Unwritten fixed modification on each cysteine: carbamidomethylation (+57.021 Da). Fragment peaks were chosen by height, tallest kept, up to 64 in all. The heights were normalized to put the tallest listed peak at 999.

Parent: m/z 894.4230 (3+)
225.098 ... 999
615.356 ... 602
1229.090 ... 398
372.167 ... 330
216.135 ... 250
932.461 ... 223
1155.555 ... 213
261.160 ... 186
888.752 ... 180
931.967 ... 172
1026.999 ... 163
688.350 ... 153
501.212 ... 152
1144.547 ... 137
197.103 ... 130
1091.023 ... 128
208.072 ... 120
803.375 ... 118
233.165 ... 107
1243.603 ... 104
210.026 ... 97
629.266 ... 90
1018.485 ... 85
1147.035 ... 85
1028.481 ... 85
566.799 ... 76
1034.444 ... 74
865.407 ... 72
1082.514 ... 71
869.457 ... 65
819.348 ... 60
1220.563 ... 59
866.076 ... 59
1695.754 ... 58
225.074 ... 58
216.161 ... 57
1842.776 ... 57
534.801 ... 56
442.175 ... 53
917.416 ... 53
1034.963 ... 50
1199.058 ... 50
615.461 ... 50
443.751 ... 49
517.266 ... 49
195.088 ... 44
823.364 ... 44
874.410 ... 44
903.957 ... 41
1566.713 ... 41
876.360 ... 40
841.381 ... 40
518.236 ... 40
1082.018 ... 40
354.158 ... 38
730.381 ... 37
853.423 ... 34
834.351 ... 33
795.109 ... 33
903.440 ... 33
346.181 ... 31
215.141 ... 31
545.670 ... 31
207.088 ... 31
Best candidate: SHFEQW[Trp->Kynurenin]GTLTDCVVMRDPNTKR (40%)
Measured neutral mass: 2680.247 Da
Assignments: 197.10 is a2 | 207.09 is b2-H2O | 215.14 is int. TL | 225.10 is b2 | 354.16 is b3-H2O | 372.17 is b3 | 443.75 is y7²⁺ | 501.21 is b4 | 615.36 is y5 | 629.27 is b5 | 688.35 is y11²⁺ | 730.38 is y6 | 819.35 is b6 | 865.41 is y21³⁺ | 869.46 is y7-NH3 | 876.36 is b7 | 888.75 is precursor-NH3³⁺ | 903.44 is y15²⁺ | 931.97 is y16²⁺ | 932.46 is y16²⁺ M+1 | 1018.49 is y17-NH3²⁺ | 1027.00 is y17²⁺ | 1082.02 is y18-H2O²⁺ | 1082.51 is y18-NH3²⁺ | 1091.02 is y18²⁺ | 1147.04 is y19-NH3²⁺ | 1155.56 is y19²⁺ | 1220.56 is y20-NH3²⁺ | 1229.09 is y20²⁺

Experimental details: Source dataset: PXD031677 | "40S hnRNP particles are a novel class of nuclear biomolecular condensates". The sample comes from Homo sapiens. Digestion: trypsin.